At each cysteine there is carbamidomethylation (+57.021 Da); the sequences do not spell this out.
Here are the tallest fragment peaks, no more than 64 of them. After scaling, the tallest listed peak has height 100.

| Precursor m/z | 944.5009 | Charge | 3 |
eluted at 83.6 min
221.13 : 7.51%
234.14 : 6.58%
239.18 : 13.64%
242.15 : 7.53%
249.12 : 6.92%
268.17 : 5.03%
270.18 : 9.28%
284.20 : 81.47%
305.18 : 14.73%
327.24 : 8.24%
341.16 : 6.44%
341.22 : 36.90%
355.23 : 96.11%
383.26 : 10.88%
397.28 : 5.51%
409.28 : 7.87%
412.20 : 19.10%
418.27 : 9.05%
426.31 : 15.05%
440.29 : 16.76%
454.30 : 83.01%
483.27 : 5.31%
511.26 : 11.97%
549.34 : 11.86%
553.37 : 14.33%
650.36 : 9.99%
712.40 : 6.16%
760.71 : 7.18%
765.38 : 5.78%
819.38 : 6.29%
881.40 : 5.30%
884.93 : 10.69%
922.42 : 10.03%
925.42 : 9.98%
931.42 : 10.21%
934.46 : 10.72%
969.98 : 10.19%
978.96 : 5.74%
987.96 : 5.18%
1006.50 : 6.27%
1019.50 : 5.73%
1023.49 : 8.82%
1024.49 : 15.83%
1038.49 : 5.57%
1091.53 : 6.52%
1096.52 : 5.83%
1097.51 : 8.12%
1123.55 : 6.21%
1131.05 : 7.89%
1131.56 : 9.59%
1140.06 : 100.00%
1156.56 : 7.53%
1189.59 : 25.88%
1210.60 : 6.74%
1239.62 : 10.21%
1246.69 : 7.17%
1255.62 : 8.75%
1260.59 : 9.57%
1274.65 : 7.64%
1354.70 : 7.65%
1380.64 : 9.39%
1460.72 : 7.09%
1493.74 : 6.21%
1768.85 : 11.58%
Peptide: AVIAVVPGWAVGGGHSLHVVCDMTIASK
Estimated confidence: 90%
Close rivals: none
Calculated mass: 2830.4622 Da
Error: +6.6 ppm
Cleavages seen: 18 of 27
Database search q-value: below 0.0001
Protein's organism: Myxococcus xanthus
Observed mass: 2830.481 Da
Order not shown by the fragments: A1-I3, G8-W9, G12-H15, S16-L17, M23-T24, S27-K28
Marked peaks:
mz,ion
234.14,y2+
305.18,y3+
418.27,y4+
650.36,y6+
765.38,y7+
925.42,y8+
1024.49,y9+
1123.55,y10+
1260.59,y11+
1460.72,y13+
1768.85,y17+
884.93,y17++
934.46,y18++
969.98,y19++
1091.53,y21++
1140.06,y22++
1189.59,y23++
1274.65,y25++
284.20,b3+
355.23,b4+
454.30,b5+
553.37,b6+
819.38,y15-NH3++
1131.05,y22-H2O++
327.24,a4+
426.31,a5+
270.18,internal AVV
341.16,internal PGW
383.26,internal VIAV
412.20,internal PGWA
511.26,internal PGWAV

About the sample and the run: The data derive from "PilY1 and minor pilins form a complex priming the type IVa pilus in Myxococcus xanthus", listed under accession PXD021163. The sample material stems from Myxococcus xanthus DK 1622. Recorded for this sample: strain: DK1622 derivative. The peptides come from proteins digested with trypsin. The instrument was Q Exactive.